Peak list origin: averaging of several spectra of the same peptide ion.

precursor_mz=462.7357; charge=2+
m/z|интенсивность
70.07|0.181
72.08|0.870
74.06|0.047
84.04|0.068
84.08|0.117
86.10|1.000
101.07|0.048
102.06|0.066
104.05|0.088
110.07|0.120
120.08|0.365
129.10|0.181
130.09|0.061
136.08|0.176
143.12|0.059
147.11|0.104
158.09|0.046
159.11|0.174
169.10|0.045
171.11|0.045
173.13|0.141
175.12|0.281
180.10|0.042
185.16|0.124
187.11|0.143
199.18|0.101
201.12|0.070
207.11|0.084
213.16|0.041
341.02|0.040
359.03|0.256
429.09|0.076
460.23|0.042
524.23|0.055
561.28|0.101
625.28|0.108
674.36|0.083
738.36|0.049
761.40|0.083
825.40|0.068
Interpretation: VSLTM(ox)AMR (confidence 0.60); alternatively VSLTMAM(ox)R (confidence 0.35)
Identified fragments, taking the likeliest candidate: immonium L/I at 86.10 | immonium V at 72.08 | y1 at 175.12 | a2 at 159.11 | b2 at 187.11 | int SL-CO at 173.13 | y5 at 625.28 | y5-CH4SO at 561.28 | immonium M at 104.05 | y6-CH4SO at 674.36 | y7-CH4SO at 761.40 | int SL at 201.12 | y7 at 825.40 | y4 at 524.23 | y6 at 738.36 | immonium T at 74.06 | y1-NH3 at 158.09 | b2-H2O at 169.10 | y4-CH4SO at 460.23

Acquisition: The sample originates from Escherichia coli. Fragmentation was carried out by HCD.